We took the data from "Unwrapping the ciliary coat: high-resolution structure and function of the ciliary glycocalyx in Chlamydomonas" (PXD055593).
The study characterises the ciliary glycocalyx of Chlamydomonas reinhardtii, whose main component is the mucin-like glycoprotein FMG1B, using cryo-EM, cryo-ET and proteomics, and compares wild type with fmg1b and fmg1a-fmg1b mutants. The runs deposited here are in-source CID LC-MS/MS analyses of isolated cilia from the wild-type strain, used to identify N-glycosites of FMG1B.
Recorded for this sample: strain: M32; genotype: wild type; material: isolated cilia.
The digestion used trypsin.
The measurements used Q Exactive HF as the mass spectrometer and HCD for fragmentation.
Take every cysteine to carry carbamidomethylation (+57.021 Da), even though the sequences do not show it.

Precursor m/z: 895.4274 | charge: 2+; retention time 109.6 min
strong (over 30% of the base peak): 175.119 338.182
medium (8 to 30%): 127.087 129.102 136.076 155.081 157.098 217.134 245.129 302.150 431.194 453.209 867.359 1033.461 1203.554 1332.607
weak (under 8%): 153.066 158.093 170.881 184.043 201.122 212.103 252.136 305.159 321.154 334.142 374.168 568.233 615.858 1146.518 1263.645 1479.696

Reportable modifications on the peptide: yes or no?
No, there is none to report.

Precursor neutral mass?
The calculation (m/z − 1.00728) × 2 returns 1788.840 Da.

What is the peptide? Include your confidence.
  GVGPFEGLSSYKDDYR (99%)

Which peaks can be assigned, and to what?
127.087 → int GP-CO
129.102 → a2
136.076 → Imm-Y
155.081 → int GP
157.098 → b2
158.093 → y1-NH3
175.119 → y1
201.122 → int LS
217.134 → int PF-CO
245.129 → int PF
302.150 → int GPF
321.154 → y2-NH3
334.142 → int FEG
338.182 → y2
374.168 → int PFE
431.194 → int GPFE
453.209 → y3
568.233 → y4
1033.461 → y8
1203.554 → y10
1332.607 → y11

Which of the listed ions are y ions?
y1, y2, y3, y4, y8, y10 and y11.